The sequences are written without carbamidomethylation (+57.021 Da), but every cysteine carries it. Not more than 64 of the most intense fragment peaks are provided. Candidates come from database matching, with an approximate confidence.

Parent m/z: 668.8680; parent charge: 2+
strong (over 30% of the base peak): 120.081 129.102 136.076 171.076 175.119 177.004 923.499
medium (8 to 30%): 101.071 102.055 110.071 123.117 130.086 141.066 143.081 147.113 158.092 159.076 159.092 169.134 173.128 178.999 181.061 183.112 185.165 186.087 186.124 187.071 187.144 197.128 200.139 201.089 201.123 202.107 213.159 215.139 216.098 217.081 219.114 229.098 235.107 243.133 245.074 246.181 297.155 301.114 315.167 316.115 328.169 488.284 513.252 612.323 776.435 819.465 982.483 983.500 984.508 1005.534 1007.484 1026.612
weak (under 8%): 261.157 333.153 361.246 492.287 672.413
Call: VTNVFGNIMTLK (99%)
Mods: none
Formula: C60H101N15O17S
Calculated mass: 1335.7221 Da
Precursor mass error: -0.5 ppm
Matched intensity: 33%
Backbone bonds with an ion: 7 of 11
Taxon: Ectocarpus siliculosus
Fragment assignments:
* 120.081 = immonium F
* 129.102 = y1-H2O
* 130.086 = y1-NH3
* 147.113 = y1
* 173.128 = a2
* 183.112 = b2-H2O
* 201.123 = b2
* 297.155 = b3-H2O
* 315.167 = b3
* 361.246 = y3
* 492.287 = y4
* 776.435 = y7
* 923.499 = y8
* 1005.534 = y9-NH3

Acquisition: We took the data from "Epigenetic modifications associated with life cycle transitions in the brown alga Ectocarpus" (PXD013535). The biological source of the sample is Ectocarpus siliculosus. The sample: strain: Ec32; material: histones from isolated nuclei; extract: acid-extracted histones, SDS-PAGE gel band, protease digest. The protease here was trypsin. Instrument: Q Exactive HF-X; fragmentation: HCD.